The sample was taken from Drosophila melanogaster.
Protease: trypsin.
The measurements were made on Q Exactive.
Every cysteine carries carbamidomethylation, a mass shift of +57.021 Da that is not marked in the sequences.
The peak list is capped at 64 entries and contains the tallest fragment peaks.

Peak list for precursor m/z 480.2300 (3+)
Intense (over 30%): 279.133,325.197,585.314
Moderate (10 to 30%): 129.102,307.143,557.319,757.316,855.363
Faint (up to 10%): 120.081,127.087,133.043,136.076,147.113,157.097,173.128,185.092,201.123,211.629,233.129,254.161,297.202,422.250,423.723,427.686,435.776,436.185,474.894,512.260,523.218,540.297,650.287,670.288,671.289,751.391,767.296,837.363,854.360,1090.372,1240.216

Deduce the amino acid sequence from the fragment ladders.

A precursor at m/z 480.2300 with charge 3+ means a neutral mass of 1437.668 Da.

y-ion ladder, read starting at the C-terminus, from H2O plus a proton (19.018):
y1 147.113: +128.095 = K
y2 307.143: +160.030 = C(+57.02)
y3 436.185: +129.042 = E
y4 523.218: +87.033 = S
y5 670.288: +147.070 = F
y6 757.316: +87.028 = S
MH+ - last y ion: 681.36 = a gap, not read here

The b-ion series, read from the N-terminus, with a start of 1.007 (one proton):
b2 254.161: +253.154 = perhaps P + R (order unknown)
b3 325.197: +71.036 = A
b4 422.250: +97.053 = P
b5 585.314: +163.064 = Y

Given the precursor mass, the b ion at 585.314 and the y ion at 757.316 break bonds that are 97.05 apart: P

Together the steps give (253.154 Da)APYPSFSECK, with each open stretch written as its mass.

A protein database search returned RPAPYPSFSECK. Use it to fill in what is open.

The gap of 253.154 is RP, calculated 253.154.
Its calculated mass is 1437.671 Da, and the precursor gives 1437.668.

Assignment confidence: 99%
Peak labels: 120.081 (imm(F)); 129.102 (y1-H2O); 133.043 (imm(C(cam))); 136.076 (imm(Y)); 147.113 (y1); 157.097 (internal PS-CO); 185.092 (internal PS); 211.629 (b4^2+); 254.161 (b2); 297.202 (a3); 307.143 (y2); 325.197 (b3); 422.250 (b4); 427.686 (y7^2+); 436.185 (y3); 523.218 (y4); 557.319 (a5); 585.314 (b5); 670.288 (y5); 751.391 (b7-H2O); 757.316 (y6)